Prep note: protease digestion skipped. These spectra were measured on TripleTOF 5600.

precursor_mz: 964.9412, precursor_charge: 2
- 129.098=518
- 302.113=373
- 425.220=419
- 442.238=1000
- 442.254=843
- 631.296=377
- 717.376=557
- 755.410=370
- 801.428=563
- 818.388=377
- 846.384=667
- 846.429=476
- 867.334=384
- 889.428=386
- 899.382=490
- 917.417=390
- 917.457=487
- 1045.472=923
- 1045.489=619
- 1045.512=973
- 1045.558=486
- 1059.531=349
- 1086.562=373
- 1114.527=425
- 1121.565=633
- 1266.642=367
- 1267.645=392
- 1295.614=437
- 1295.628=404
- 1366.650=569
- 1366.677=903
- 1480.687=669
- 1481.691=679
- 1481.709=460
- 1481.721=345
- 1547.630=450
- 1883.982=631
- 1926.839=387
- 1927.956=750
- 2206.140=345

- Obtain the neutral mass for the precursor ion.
  1927.868 Da, from (m/z − 1.00728) × 2.

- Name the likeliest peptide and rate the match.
  RAVDFQEAQSYADDNSL 99%

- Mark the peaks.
  b4+ at 442.238 | b6+ at 717.376 | b7+ at 846.429 | b8+ at 917.457 | b9+ at 1045.512 | b11+ at 1295.614 | b12+ at 1366.650 | b13+ at 1481.691 | b16++ at 899.382 | y8-NH3+ at 867.334 | b4-NH3+ at 425.220 | b10-H2O+ at 1114.527

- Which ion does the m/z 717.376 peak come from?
  Ion: b6+. m/z: 717.376. Corresponds to the first 6 residues (RAVDFQ), charge 1+.

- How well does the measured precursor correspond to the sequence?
  Calculation gives m/z 964.9347, hence an error of +6.8 ppm.

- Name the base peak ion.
  What appears at m/z 442.238 is b4+, namely the first 4 residues (RAVD), charge 1+.

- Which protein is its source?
  Ras-related protein Rab-5A (RAB5A, P20339), residues 141 to 157.